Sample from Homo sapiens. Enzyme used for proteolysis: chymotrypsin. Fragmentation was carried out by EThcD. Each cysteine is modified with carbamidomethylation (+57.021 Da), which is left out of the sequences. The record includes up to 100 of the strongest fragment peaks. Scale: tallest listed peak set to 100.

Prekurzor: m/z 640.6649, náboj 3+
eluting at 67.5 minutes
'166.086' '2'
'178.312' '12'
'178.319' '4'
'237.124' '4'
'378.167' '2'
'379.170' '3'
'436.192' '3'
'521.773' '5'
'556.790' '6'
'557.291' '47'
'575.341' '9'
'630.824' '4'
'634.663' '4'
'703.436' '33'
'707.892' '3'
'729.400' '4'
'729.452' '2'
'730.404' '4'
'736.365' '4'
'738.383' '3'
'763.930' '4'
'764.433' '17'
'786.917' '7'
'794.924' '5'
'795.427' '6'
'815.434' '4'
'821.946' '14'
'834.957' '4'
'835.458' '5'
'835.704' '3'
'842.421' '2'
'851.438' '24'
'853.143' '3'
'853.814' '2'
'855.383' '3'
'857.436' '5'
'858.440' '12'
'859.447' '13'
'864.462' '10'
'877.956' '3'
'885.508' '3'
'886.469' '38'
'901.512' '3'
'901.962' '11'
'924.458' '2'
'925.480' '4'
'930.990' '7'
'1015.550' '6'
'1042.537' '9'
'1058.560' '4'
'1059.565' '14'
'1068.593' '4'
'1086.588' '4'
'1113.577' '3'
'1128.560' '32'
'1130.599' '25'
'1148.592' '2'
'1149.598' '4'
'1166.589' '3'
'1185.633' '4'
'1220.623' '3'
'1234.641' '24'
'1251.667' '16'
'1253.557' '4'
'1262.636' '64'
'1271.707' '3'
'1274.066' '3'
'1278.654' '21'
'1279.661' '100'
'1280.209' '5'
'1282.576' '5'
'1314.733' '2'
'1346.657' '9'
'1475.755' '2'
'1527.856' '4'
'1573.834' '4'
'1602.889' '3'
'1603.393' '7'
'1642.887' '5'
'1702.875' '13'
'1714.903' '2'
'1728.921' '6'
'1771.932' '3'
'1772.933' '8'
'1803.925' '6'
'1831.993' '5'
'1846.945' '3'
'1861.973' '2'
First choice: TTEIIKCPQPKTLDEF - high
Mods: only the fixed ones
Elemental formula: C85H138N20O28S
Backbone bonds with an ion: 11 of 15
Protein: Complement C1r subcomponent (C1R, P00736)
Taxon: Homo sapiens
Observed mass: 1918.973 Da
Assignments:
* 166.086 = y1
* 575.341 = c5
* 634.663 = prec-H2O^3
* 703.436 = c6
* 707.892 = c12^2
* 736.365 = z6
* 738.383 = y12^2
* 764.433 = c13^2
* 786.917 = z13^2
* 794.924 = y13^2
* 795.427 = y13^2 iso1
* 821.946 = c14^2
* 851.438 = z14^2
* 859.447 = y14^2
* 877.956 = b15^2
* 886.469 = c15^2
* 901.962 = z15^2
* 925.480 = b8-H2O
* 1185.633 = c10
* 1346.657 = z11
* 1475.755 = y12
* 1527.856 = c13
* 1573.834 = z13+H
* 1642.887 = c14
* 1702.875 = z14+H
* 1771.932 = c15
* 1803.925 = z15+H